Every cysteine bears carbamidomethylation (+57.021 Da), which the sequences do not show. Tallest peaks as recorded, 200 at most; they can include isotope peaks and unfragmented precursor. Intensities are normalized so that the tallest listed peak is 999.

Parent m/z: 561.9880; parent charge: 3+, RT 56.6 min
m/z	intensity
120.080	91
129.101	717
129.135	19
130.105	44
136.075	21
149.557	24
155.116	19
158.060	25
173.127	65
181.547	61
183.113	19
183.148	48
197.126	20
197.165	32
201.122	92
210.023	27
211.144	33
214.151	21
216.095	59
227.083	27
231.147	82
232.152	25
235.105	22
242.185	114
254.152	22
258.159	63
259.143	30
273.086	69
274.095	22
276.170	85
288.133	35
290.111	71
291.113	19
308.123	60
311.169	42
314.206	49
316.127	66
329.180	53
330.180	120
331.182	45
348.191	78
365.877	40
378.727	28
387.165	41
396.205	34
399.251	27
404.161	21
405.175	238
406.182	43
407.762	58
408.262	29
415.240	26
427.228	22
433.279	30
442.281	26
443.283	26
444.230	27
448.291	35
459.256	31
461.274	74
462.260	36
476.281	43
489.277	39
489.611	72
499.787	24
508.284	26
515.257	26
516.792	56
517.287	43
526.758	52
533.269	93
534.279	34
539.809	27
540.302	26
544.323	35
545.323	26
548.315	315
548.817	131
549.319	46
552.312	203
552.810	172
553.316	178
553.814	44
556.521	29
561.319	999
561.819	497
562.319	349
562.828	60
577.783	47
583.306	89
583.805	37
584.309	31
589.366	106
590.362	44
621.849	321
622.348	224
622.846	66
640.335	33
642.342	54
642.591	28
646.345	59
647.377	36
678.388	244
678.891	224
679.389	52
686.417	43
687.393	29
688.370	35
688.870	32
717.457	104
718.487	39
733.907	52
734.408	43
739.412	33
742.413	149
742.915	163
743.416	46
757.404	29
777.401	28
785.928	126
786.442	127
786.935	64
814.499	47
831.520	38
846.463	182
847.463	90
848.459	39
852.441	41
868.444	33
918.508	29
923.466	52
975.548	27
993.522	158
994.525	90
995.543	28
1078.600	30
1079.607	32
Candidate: LSQLFPLESIRQPR
How sure: secure, 99%
Formula: C76H126N22O21 | Calculated mass: 1682.9468 Da | Precursor error: -2.7 ppm | Intensity explained: 25% | Bond coverage: 7 of 13 | Taxon: Homo sapiens | Residues the ladder does not order: L7-E8, S9-R14
Assigned peaks: 621.849: y10++, 548.315: y9++, 678.388: y11++, 678.891: y11++ iso1, 622.348: y10++ iso1, 742.915: y12++ iso1, 742.413: y12++, 548.817: y9++ iso1, 785.928: y13++, 201.122: b2, 120.080: imm F, 622.846: y10++ iso2, 173.127: a2, 329.180: b3, 733.907: y12-NH3++, 679.389: y11++ iso2, 549.319: y9++ iso2, 743.416: y12++ iso2, 734.408: y12-NH3++ iso1, 311.169: b3-H2O, 739.412: y6-NH3, 1079.607: y9-NH3 iso1, 1078.600: y9-NH3, 378.727: y6++, 540.302: PLESI internal, 499.787: y8++, 183.113: b2-H2O

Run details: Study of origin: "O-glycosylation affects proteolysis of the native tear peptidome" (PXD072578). Biological source: Homo sapiens. Conditions of this sample: material: tear fluid; extract: endogenous peptides (10 kDa filtrate). No protease step here; the peptides were measured undigested. The fragmentation method was HCD, and the measurements were made on Orbitrap Eclipse.